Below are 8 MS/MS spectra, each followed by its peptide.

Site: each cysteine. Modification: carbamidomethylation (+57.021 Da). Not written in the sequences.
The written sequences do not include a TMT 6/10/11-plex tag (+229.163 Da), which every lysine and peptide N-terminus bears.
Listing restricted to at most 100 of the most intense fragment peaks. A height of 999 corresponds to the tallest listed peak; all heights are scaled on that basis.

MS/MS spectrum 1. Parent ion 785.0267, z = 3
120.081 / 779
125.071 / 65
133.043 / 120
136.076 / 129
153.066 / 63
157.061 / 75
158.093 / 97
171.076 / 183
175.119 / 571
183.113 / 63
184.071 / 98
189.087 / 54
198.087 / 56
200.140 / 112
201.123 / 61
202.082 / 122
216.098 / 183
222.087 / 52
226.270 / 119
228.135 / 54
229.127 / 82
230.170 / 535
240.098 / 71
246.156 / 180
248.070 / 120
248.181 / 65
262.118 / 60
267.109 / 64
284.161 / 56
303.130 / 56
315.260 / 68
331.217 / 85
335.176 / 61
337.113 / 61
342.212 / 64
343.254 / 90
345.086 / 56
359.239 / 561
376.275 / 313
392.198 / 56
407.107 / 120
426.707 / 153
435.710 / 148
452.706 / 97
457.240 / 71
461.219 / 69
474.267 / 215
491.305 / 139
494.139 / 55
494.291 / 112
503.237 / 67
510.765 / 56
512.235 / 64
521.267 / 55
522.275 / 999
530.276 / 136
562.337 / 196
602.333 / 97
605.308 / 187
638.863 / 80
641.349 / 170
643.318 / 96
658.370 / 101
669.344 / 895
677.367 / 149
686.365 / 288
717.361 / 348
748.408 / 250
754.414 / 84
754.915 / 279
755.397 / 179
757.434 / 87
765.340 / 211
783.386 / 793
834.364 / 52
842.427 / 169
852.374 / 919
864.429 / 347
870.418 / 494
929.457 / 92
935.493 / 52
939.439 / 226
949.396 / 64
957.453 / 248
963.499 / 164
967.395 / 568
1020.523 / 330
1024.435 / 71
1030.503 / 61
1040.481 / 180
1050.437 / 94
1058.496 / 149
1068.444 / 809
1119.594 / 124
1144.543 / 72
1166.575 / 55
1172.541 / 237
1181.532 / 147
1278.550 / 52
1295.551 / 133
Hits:
#1 EYFNSSTNLTDSCMDLAR, 0.99
Mods: only the fixed ones | Chemical formula: C95[13C]4H154N25[15N]O36S2 | Mass error: +0.8 ppm | Protein match: NBAS subunit of NRZ tethering complex (NBAS, A2RRP1)
Fragment matches:
  120.081 imm(F)
  133.043 imm(C(cam))
  136.076 imm(Y)
  158.093 y1-NH3
  171.076 internal ST-H2O
  175.119 y1
  184.071 internal NS-H2O
  189.087 internal ST
  198.087 internal TN-H2O
  200.140 internal NL-CO
  202.082 internal NS
  216.098 internal TN
  228.135 internal NL
  229.127 y2-NH3
  230.170 tag ion
  246.156 y2
  248.070 internal SC
  262.118 internal FN
  303.130 internal STN
  331.217 a1
  342.212 y3-NH3
  359.239 y3
  407.107 internal CMD
  457.240 y4-NH3
  474.267 y4
  494.139 internal DSCM
  522.275 b2
  605.308 y5
  641.349 a3
  669.344 b3
  755.397 a4
  765.340 y6
  783.386 b4
  834.364 y7-H2O
  842.427 a5
  852.374 y7
  870.418 b5
  929.457 a6
  939.439 b6-H2O
  957.453 b6
  967.395 y8
  1030.503 a7
  1040.481 b7-H2O
  1050.437 y9-H2O
  1058.496 b7
  1068.444 y9
  1144.543 a8
  1172.541 b8
  1181.532 y10
  1278.550 y11-NH3

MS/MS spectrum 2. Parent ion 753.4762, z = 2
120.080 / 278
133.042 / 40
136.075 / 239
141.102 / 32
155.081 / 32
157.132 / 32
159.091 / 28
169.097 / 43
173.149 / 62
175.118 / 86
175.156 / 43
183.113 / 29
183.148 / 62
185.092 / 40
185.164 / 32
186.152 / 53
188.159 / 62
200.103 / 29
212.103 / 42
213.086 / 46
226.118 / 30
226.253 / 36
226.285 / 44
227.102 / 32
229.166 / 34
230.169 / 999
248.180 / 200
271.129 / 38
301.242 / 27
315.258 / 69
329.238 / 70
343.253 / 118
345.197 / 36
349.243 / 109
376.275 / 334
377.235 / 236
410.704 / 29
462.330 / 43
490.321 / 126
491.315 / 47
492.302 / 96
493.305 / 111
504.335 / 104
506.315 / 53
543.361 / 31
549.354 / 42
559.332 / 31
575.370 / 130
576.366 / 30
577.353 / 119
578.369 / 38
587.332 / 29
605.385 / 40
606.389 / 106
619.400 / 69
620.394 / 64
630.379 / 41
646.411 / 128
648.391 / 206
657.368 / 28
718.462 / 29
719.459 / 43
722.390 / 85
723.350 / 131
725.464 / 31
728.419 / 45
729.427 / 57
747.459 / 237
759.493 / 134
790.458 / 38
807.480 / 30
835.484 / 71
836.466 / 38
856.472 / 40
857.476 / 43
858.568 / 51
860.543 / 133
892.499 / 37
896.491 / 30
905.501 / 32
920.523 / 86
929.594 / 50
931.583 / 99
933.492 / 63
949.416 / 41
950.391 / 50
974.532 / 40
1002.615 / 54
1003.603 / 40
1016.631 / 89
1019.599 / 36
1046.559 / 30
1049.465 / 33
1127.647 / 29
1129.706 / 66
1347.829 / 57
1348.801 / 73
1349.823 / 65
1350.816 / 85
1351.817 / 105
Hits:
#1 FLSAVLAAQK, 0.99
Mods: only the fixed ones | Chemical formula: C65[13C]8H122N14[15N]2O17 | Mass error: -0.3 ppm | Protein match: Inositol polyphosphate 5-phosphatase OCRL (OCRL, Q01968)
Fragment matches:
  120.080 imm(F)
  230.169 tag ion
  349.243 a1
  376.275 y1
  377.235 b1
  462.330 a2
  490.321 b2
  504.335 y2
  549.354 a3
  575.370 y3
  577.353 b3
  620.394 a4
  630.379 b4-H2O
  646.411 y4
  648.391 b4
  719.459 a5
  747.459 b5
  759.493 y5
  858.568 y6
  860.543 b6
  929.594 y7
  931.583 b7
  1002.615 b8
  1016.631 y8
  1129.706 y9

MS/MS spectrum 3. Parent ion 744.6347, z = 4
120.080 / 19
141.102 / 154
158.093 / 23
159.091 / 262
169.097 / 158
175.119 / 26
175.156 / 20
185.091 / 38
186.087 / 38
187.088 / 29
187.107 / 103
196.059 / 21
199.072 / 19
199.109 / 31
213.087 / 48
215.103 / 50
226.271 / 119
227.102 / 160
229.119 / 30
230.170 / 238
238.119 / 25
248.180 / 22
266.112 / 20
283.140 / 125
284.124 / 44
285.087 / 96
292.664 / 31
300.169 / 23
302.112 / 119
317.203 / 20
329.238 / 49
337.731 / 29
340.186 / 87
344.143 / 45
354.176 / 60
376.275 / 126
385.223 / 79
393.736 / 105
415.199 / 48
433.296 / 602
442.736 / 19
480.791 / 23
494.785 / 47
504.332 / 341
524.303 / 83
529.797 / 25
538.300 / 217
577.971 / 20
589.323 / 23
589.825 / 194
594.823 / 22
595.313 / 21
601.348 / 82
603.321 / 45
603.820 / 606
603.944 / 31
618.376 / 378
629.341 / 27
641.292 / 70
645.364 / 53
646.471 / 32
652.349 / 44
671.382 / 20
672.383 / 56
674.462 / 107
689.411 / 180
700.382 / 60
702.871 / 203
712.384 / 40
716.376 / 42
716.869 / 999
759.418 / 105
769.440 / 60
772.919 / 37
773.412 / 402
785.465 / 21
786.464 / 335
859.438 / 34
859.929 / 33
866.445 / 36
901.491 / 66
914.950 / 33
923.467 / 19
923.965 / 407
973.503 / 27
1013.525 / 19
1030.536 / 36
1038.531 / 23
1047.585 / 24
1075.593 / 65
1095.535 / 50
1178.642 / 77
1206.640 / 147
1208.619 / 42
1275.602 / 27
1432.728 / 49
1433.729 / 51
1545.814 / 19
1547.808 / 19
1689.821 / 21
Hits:
#1 SKPGCSMPEIWDVEDPANAGK, 0.99
Mods: only the fixed ones | Chemical formula: C121[13C]12H210N29[15N]3O40S2 | Mass error: -1.3 ppm | Protein match: Protein C-mannosyl-transferase DPY19L1 (DPY19L1, Q2PZI1)
Fragment matches:
  141.102 internal PA-CO
  158.093 internal AN-CO
  159.091 imm(W)
  169.097 internal PA
  185.091 internal DP-CO
  186.087 internal AN
  187.107 internal DV-CO
  213.087 internal DP
  215.103 internal DV
  227.102 internal PE
  229.119 internal VE
  230.170 tag ion
  283.140 internal PAN
  284.124 internal DPA
  300.169 internal IW
  302.112 internal WD
  317.203 b1
  337.731 b2(2+)
  340.186 internal PEI
  344.143 internal DVE
  354.176 internal PANA
  376.275 y1
  385.223 y6-NH3(2+)
  393.736 y6(2+)
  415.199 internal IWD
  433.296 y2
  442.736 y7-NH3(2+)
  494.785 b5(2+)
  504.332 y3
  538.300 b6(2+)
  594.823 b7-H2O(2+)
  595.313 b7-NH3(2+)
  601.348 y4-NH3
  603.820 b7(2+)
  618.376 y4
  641.292 internal PEIWD
  646.471 a2
  652.349 b8(2+)
  672.383 y5-NH3
  674.462 b2
  689.411 y5
  716.869 b9(2+)
  769.440 y6-NH3
  773.412 b10(2+)
  786.464 y6
  866.445 b11(2+)
  901.491 y7
  914.950 b12-H2O(2+)
  923.965 b12(2+)
  973.503 b13(2+)
  1030.536 y8
  1075.593 b6
  1095.535 b15(2+)
  1178.642 a7
  1206.640 b7
  1432.728 b9
  1433.729 b9 13C
  1545.814 b10

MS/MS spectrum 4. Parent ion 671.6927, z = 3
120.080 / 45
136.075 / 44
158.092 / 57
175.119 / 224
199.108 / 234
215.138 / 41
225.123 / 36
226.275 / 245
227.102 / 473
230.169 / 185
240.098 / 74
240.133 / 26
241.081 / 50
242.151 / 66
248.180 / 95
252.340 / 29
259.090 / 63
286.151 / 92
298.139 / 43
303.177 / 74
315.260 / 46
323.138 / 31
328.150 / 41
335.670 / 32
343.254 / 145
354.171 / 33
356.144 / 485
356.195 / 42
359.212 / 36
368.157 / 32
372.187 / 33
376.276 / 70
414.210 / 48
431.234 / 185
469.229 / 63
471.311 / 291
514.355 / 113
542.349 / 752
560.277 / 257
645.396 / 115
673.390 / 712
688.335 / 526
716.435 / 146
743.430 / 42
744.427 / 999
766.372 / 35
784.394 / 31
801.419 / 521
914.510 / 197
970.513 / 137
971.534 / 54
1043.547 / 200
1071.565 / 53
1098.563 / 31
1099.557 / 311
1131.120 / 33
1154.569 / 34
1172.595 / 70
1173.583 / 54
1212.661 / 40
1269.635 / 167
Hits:
#1 LQAMAPEEILQEQQR, 0.99
Mods: only the fixed ones | Chemical formula: C83[13C]4H146N23[15N]O28S | Mass error: -0.0 ppm | Protein match: RNA polymerase II-associated protein 1 (RPAP1, Q9BWH6)
Fragment matches:
  158.092 y1-NH3
  175.119 y1
  199.108 internal PE-CO
  227.102 internal PE
  230.169 tag ion
  241.081 internal EE-H2O
  242.151 internal LQ
  259.090 internal EE
  286.151 y2-NH3
  298.139 internal APE
  303.177 y2
  315.260 a1
  335.670 y5-H2O(2+)
  343.254 b1
  356.144 internal PEE
  414.210 y3-NH3
  431.234 y3
  469.229 internal PEEI
  471.311 b2
  514.355 a3
  542.349 b3
  560.277 y4
  645.396 a4
  673.390 b4
  688.335 y5
  716.435 a5
  744.427 b5
  784.394 y6-NH3
  801.419 y6
  914.510 y7
  970.513 b7
  1043.547 y8
  1071.565 a8
  1099.557 b8
  1154.569 y9-H2O
  1172.595 y9
  1269.635 y10

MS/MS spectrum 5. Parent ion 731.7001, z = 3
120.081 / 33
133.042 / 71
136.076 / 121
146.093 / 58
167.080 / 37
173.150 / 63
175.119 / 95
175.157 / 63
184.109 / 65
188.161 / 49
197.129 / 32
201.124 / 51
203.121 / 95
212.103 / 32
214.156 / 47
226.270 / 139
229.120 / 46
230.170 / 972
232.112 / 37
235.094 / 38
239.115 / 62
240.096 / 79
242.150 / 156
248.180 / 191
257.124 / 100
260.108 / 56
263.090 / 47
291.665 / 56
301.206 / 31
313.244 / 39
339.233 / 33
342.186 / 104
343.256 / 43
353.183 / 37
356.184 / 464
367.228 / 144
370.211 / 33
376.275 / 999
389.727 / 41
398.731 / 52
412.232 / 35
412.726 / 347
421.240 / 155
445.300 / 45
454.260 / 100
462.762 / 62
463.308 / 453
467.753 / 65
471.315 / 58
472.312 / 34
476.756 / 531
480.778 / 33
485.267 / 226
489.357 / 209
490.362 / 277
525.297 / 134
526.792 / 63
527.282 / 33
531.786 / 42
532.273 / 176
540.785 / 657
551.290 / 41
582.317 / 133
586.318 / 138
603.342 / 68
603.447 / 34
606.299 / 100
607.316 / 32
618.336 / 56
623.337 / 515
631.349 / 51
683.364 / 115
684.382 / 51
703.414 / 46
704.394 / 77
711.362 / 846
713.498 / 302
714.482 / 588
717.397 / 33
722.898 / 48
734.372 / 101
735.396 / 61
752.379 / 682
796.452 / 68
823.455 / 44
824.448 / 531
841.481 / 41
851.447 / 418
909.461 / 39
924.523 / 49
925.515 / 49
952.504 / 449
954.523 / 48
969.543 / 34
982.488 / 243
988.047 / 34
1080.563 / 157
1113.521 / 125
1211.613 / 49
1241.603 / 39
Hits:
#1 HSAGELQQMMVECSK, 0.99
Mods: only the fixed ones | Chemical formula: C85[13C]8H155N23[15N]2O29S3 | Mass error: -0.4 ppm | Protein match: Carnitine O-palmitoyltransferase 2, mitochondrial (CPT2, P23786)
Fragment matches:
  133.042 imm(C(cam))
  201.124 internal VE-CO
  214.156 internal LQ-CO
  229.120 internal VE
  230.170 tag ion
  232.112 internal QM-CO
  235.094 internal MM-CO
  242.150 internal LQ
  257.124 internal QQ
  260.108 internal QM
  263.090 internal MM
  291.665 b4(2+)
  339.233 a1
  356.184 b5(2+)
  367.228 b1
  370.211 internal LQQ
  376.275 y1
  412.726 b6(2+)
  445.300 y2-H2O
  454.260 b2
  463.308 y2
  467.753 b7-H2O(2+)
  476.756 b7(2+)
  525.297 b3
  532.273 b8-NH3(2+)
  540.785 b8(2+)
  582.317 b4
  606.299 b9(2+)
  623.337 y3
  683.364 a5
  711.362 b5
  734.372 y4-H2O
  752.379 y4
  796.452 a6
  824.448 b6
  851.447 y5
  952.504 b7
  982.488 y6
  1080.563 b8
  1113.521 y7
  1211.613 b9

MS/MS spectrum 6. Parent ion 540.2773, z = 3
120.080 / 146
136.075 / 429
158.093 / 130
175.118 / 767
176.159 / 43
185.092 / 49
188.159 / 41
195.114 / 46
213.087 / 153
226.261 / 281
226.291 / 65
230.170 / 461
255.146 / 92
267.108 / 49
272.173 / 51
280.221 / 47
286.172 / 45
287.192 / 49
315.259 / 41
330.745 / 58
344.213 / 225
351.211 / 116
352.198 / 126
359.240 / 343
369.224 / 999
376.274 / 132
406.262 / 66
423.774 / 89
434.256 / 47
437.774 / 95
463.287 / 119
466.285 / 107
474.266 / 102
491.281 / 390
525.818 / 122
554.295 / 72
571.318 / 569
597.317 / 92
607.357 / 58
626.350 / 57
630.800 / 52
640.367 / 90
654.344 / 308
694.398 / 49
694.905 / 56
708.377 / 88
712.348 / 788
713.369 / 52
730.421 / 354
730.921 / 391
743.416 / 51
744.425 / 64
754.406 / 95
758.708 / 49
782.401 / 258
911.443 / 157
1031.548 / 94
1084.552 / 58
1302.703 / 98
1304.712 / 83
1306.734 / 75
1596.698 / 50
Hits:
#1 NFYQEHPDLAR, 0.99
Mods: only the fixed ones | Chemical formula: C70[13C]4H108N19[15N]O21 | Mass error: -0.1 ppm | Protein match: Probable ATP-dependent RNA helicase DDX5 (DDX5, P17844)
Fragment matches:
  120.080 imm(F)
  136.075 imm(Y)
  158.093 y1-NH3
  175.118 y1
  185.092 internal PD-CO
  213.087 internal PD
  230.170 tag ion
  267.108 internal EH
  344.213 b1
  359.240 y3
  463.287 a2
  474.266 y4
  491.281 b2
  554.295 y5-NH3
  571.318 y5
  626.350 a3
  630.800 b8(2+)
  654.344 b3
  708.377 y6
  754.406 a4
  782.401 b4
  911.443 b5

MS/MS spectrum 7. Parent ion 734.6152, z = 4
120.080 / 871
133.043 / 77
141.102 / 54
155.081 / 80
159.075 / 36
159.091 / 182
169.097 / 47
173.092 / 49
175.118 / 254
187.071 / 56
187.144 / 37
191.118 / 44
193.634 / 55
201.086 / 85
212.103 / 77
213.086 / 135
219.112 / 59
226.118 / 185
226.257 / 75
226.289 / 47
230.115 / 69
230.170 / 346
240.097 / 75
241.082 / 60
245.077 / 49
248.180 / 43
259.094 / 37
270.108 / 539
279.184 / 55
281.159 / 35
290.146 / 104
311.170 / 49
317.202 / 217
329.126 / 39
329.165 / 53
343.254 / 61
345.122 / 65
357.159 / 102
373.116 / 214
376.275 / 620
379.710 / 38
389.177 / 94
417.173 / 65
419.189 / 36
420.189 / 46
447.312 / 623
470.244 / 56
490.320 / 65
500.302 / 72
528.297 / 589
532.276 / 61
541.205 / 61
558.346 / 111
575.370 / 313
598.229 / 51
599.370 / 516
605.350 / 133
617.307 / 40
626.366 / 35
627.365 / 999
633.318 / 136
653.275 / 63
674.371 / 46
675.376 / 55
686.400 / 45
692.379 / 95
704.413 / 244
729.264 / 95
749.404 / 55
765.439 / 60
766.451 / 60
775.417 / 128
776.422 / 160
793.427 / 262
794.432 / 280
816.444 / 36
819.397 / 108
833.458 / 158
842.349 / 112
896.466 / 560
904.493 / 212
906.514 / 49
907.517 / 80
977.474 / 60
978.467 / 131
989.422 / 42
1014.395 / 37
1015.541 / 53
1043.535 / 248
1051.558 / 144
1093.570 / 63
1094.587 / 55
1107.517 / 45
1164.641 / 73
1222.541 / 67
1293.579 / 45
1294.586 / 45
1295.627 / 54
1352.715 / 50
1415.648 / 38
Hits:
#1 SPNVPGDFPDCPAGMLFAEEQAK, 0.99
Mods: only the fixed ones | Chemical formula: C124[13C]8H201N29[15N]2O40S2 | Mass error: +0.7 ppm | Protein match: Ribonucleases P/MRP protein subunit POP1 (POP1, Q99575)
Fragment matches:
  120.080 imm(F)
  133.043 imm(C(cam))
  141.102 internal PA-CO
  155.081 internal PG
  169.097 internal PA
  173.092 internal AE-CO
  191.118 internal FA-CO
  201.086 internal AE
  212.103 internal PN
  213.086 internal PD
  219.112 internal FA
  226.118 internal PAG
  230.170 tag ion
  241.082 internal EE-H2O
  259.094 internal EE
  270.108 internal PGD
  311.170 internal PNV
  317.202 b1
  329.126 internal CPA
  357.159 internal PAGM
  373.116 internal PDC
  376.275 y1
  417.173 internal PGDF
  447.312 y2
  470.244 internal PAGML
  500.302 a3
  528.297 b3
  541.205 internal PDCPA
  558.346 y3-NH3
  575.370 y3
  598.229 internal PDCPAG
  599.370 a4
  617.307 internal PAGMLF
  627.365 b4
  686.400 y4-H2O
  704.413 y4
  833.458 y5
  896.466 b7
  904.493 y6
  1015.541 a8
  1043.535 b8
  1051.558 y7
  1164.641 y8
  1352.715 y10
  1415.648 b11

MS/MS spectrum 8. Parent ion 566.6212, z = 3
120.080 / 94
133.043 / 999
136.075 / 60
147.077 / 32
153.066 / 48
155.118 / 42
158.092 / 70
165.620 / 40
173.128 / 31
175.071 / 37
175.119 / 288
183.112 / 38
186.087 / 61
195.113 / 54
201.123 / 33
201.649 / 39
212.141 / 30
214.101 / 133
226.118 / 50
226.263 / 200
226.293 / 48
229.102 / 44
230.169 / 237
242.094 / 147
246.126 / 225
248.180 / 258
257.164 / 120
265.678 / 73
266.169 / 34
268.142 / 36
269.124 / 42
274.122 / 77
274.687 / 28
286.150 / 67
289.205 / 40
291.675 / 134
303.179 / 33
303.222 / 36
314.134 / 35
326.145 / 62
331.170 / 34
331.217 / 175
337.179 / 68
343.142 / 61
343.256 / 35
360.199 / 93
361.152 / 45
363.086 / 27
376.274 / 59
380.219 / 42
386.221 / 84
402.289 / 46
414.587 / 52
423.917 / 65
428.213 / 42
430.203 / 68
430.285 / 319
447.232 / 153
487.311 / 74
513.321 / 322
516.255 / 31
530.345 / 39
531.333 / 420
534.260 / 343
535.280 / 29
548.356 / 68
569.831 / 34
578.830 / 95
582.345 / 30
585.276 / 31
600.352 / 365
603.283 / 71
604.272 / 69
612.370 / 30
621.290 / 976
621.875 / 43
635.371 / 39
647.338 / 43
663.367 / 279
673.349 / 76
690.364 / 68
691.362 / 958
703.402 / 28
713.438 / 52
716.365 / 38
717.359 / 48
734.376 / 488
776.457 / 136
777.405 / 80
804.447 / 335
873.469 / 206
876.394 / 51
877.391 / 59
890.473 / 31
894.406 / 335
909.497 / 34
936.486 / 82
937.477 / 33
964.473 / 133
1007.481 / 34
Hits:
#1 TVTCLCLSSSGQR, 0.99
Mods: only the fixed ones | Chemical formula: C65[13C]4H121N20[15N]O24S2 | Mass error: -1.3 ppm | Protein match: U3 small nucleolar RNA-associated protein 15 homolog (UTP15, Q8TED0)
Fragment matches:
  133.043 imm(C(cam))
  147.077 internal SS-CO
  158.092 y1-NH3
  173.128 internal VT-CO
  175.071 internal SS
  175.119 y1
  183.112 internal VT-H2O
  186.087 internal GQ
  201.123 internal VT
  230.169 tag ion
  246.126 internal CL-CO
  274.122 internal CL
  286.150 y2-NH3
  303.179 y2
  303.222 a1
  331.217 b1
  343.142 internal VTC-H2O
  360.199 y3
  361.152 internal VTC
  402.289 a2
  430.203 y4-NH3
  430.285 b2
  447.232 y4
  513.321 b3-H2O
  516.255 y5-H2O
  531.333 b3
  534.260 y5
  603.283 y6-H2O
  604.272 y6-NH3
  621.290 y6
  663.367 a4
  673.349 b4-H2O
  691.362 b4
  716.365 y7-H2O
  734.376 y7
  804.447 b5
  876.394 y8-H2O
  894.406 y8
  936.486 a6
  964.473 b6
  1007.481 y9

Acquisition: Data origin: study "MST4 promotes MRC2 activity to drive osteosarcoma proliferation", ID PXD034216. Sample: Homo sapiens. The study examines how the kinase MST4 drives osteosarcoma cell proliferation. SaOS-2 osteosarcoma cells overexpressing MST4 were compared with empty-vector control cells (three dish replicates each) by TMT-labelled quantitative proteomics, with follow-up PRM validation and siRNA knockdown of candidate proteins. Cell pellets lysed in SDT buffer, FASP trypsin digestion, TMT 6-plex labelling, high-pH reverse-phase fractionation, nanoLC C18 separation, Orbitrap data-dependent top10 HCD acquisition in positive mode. Conditions of this sample: strain: SaOS-2; material: osteosarcoma cells; tmt mix: MST4 overexpression and empty vector control, three replicates each. The proteins were cleaved with trypsin. Precursors were fragmented using HCD; instrument: Orbitrap Fusion.